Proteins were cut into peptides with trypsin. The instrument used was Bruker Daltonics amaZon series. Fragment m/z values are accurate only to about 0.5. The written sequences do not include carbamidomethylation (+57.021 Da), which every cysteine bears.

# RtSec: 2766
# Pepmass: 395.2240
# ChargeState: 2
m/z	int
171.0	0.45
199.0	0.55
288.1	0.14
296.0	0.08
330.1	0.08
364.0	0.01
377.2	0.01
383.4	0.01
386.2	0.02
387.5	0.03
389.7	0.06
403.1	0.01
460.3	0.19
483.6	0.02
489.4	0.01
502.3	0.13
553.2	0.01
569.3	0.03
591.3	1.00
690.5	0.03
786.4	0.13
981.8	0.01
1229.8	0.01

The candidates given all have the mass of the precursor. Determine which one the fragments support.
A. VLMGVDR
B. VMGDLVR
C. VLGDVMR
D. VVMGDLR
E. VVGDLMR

Option D: VVMGDLR. Matched b and y ion counts: 2 for A, 5 for B, 1 for C, 10 for D and 4 for E.

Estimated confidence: confident
Labelled peaks: 171.0 [a2], 199.0 [b2], 288.1 [y2], 296.0 [y5++], 330.1 [b3], 460.3 [y4], 502.3 [b5], 591.3 [y5], 690.5 [y6]